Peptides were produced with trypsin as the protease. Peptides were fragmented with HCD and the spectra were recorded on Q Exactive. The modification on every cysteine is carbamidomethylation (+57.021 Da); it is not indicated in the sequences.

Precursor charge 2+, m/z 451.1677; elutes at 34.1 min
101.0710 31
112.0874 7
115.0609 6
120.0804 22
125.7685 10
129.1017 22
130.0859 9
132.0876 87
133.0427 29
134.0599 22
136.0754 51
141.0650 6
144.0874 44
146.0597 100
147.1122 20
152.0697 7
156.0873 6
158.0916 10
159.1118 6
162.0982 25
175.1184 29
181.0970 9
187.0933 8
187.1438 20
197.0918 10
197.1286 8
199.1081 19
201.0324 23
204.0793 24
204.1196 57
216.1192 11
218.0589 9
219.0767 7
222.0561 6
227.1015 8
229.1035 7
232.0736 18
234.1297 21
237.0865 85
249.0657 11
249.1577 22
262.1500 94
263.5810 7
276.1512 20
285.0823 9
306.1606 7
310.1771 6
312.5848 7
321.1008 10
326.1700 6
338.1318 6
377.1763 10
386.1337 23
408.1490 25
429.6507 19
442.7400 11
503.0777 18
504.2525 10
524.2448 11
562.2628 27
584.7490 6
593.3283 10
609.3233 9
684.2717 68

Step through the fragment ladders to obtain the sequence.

Converting the precursor at m/z 451.1677 (2+) to neutral mass gives 900.321 Da.

Beginning at water plus a proton (19.018), read the y ions from the C-terminus:
y1 175.1184: +156.1006 = R
y2 262.1500: +87.0316 = S
y3 377.1763: +115.0263 = D
y4 524.2448: +147.0685 = F
y5 684.2717: +160.0269 = C(+57.02)
End of the y ladder to MH+: 217.06 = a gap that may be C(+57.02) + G (this step gives no order)

The steps fix [217.06]CFDSR, where a mass stands for residues that they leave open.

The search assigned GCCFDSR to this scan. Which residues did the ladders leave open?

The gap of 217.06 is GC[+57.0215], calculated 217.052.
Calculated mass 900.322 Da; observed 900.321 Da.

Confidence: 99%
Explained peaks: 112.0874 = imm R-NH3, 120.0804 = imm F, 133.0427 = imm C(cam), 158.0916 = y1-NH3, 175.1184 = y1, 218.0589 = b2, 262.1500 = y2, 377.1763 = y3, 524.2448 = y4, 684.2717 = y5